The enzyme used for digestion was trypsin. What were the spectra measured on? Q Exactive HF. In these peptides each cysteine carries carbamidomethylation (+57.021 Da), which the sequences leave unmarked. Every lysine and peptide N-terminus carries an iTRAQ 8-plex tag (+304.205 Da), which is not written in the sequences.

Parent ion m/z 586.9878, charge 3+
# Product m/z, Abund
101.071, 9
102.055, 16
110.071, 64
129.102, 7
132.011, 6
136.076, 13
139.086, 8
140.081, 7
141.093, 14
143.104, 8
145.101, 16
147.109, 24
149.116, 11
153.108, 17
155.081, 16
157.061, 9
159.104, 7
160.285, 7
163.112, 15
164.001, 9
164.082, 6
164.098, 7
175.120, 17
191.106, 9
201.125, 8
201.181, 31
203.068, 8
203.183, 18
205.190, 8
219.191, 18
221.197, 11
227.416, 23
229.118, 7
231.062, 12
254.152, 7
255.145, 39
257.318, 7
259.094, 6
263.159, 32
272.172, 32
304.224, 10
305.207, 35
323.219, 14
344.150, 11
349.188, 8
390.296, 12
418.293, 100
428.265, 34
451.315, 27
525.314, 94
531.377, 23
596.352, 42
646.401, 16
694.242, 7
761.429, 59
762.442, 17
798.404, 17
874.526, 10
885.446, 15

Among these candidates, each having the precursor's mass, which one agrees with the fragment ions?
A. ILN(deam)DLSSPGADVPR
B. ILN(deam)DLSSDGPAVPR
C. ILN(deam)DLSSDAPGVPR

Selected: C, ILN(deam)DLSSDAPGVPR. Matches among the b and y ions: 9 for A, 10 for B and 13 for C.

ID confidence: 98%
What each peak is: y1 +R at 175.120, y2 +P at 272.172, y4 +GV at 428.265, y5 +P at 525.314, y5^2 at 263.159, y6 +A at 596.352, y8 +SD at 798.404, y9 +S at 885.446, b1 +I at 418.293, b2 +L at 531.377, b3 +N(deam) at 646.401, b4 +D at 761.429, b5 +L at 874.526, y2-NH3 at 255.145, a1 at 390.296, int. PG at 155.081, int. LS at 201.125, int. SD at 203.068, int. LN(deam) at 229.118, int. N(deam)D at 231.062, int. PGV at 254.152